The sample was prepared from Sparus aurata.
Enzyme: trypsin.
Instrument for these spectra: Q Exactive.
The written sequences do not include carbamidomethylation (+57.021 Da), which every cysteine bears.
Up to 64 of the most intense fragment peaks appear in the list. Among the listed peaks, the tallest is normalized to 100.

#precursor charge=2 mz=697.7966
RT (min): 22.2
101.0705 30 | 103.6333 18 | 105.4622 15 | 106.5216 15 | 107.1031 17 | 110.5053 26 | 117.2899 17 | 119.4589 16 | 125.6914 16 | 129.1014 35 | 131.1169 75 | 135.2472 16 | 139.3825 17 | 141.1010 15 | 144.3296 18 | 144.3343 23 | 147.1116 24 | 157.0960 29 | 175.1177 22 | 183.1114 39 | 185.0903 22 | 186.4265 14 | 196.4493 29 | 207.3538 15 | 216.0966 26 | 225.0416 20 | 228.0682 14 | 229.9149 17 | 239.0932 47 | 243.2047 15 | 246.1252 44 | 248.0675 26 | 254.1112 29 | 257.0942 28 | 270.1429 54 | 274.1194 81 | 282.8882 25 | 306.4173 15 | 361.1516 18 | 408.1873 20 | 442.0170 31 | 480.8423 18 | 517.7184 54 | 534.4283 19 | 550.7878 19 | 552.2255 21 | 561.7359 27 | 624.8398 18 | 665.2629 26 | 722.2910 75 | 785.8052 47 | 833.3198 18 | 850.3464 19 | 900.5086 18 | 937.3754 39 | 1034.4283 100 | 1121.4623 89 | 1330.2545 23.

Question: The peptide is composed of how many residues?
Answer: It contains 12 residues.

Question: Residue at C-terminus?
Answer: Lysine, symbol K.

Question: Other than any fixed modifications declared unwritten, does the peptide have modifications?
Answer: No reportable modification.

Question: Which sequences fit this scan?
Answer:
  ICSPSQGPCCTK	secure, 99%

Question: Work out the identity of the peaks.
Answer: 147.1116 [y1]; 408.1873 [y3]; 665.2629 [y5]; 722.2910 [y6]; 850.3464 [y7]; 937.3754 [y8]; 1034.4283 [y9]; 517.7184 [y9 2+]; 1121.4623 [y10]; 274.1194 [b2]; 361.1516 [b3]; 129.1014 [y1-H2O]; 833.3198 [y7-NH3]; 552.2255 [y10-H2O 2+]; 246.1252 [a2]; 101.0705 [Q immonium]

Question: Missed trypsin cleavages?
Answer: None present.